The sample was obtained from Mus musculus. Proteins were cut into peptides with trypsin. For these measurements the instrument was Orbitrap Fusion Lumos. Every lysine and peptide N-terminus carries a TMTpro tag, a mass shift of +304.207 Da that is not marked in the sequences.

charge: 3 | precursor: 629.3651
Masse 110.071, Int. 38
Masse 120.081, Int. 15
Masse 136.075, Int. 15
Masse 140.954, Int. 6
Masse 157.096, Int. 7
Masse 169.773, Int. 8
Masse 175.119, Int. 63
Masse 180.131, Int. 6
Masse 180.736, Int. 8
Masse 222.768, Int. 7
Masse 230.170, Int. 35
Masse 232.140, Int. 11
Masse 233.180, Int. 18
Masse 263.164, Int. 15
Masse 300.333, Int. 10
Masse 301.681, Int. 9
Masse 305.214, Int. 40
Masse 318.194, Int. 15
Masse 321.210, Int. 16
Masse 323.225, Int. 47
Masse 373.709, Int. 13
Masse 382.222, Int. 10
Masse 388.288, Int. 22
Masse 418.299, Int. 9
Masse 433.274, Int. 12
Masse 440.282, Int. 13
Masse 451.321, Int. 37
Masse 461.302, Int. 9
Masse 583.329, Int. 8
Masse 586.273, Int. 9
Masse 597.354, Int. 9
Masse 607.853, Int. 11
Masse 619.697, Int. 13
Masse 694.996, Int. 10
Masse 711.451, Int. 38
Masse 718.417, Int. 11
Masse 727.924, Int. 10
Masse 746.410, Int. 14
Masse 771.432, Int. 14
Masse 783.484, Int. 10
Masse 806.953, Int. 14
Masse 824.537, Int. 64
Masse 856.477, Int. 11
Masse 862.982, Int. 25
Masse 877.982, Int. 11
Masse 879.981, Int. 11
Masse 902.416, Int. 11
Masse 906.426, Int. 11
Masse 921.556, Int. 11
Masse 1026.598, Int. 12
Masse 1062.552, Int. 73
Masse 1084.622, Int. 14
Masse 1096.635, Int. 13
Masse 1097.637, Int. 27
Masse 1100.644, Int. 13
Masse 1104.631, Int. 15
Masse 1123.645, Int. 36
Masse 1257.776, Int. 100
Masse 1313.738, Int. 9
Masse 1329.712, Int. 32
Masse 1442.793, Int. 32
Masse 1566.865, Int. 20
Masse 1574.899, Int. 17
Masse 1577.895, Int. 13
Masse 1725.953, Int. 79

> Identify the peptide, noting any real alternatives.
  SSRQPSDLPGIVAVR, probability 99%

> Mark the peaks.
175.119 [y1], 711.451 [y7], 824.537 [y8], 1026.598 [y10], 1123.645 [y11], 318.194 [b3++], 382.222 [b4++], 1062.552 [b7], 1329.712 [b10], 1442.793 [b11], 771.432 [b12++], 806.953 [b13++], 856.477 [b14++], 921.556 [y9-H2O], 746.410 [b4-NH3], 373.709 [b4-NH3++], 305.214 [whole tag]

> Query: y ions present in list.
y1, y7, y8, y10 and y11.